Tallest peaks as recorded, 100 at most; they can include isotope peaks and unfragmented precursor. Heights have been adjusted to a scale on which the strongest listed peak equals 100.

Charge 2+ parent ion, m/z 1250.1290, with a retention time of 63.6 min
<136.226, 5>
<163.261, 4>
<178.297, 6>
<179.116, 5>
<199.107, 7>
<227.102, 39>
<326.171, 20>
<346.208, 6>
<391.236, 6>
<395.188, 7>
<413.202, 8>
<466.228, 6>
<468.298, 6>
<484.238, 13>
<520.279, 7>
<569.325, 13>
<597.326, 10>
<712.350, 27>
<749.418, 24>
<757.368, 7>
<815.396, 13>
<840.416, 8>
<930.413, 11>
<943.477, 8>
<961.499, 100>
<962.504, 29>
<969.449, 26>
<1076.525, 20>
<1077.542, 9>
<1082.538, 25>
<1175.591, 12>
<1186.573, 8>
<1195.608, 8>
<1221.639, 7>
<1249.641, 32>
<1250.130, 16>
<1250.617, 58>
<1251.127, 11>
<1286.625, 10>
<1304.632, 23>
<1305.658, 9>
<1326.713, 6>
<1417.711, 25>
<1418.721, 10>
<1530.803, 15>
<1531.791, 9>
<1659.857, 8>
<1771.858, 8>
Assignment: PEVSALDQEIIEVDPDTKEMLK
ID confidence: 0.99
Mods: none
Formula: C108H179N25O40S
Error: -1.1 ppm
Cleavages seen: 16 of 21
Protein: Small ribosomal subunit protein eS17 (RPS17, P08708)
Organism: Homo sapiens
Stretches of unproven order: P1-E2, P15-D16, T17-K18, M20-K22
Peak assignments:
* 961.499 = y(8)
* 227.102 = b(2)
* 962.504 = y(8) 13C
* 712.350 = b(7)
* 969.449 = b(9)
* 1417.711 = y(12)
* 1082.538 = b(10)
* 749.418 = y(6)
* 1304.632 = y(11)
* 326.171 = b(3)
* 1076.525 = y(9)
* 1250.130 = parent^2
* 1530.803 = y(13)
* 569.325 = a(6)
* 484.238 = b(5)
* 1175.591 = y(10)
* 1418.721 = y(12) 13C
* 1286.625 = y(11)-H2O
* 597.326 = b(6)
* 1195.608 = b(11)
* 413.202 = b(4)
* 840.416 = b(8)
* 1659.857 = y(14)
* 943.477 = y(8)-H2O
* 395.188 = b(4)-H2O
* 199.107 = a(2)
* 520.279 = y(4)
* 466.228 = b(5)-H2O
* 391.236 = y(3)

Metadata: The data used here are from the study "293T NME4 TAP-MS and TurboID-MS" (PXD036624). Sample source (organism): Homo sapiens. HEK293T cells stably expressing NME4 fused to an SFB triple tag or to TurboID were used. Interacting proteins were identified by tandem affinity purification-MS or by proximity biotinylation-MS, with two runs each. Sample details: strain: HEK293T; material: cells; treatment: bait: NME4. Proteins were digested with trypsin. Run on Q Exactive HF, fragmented with HCD.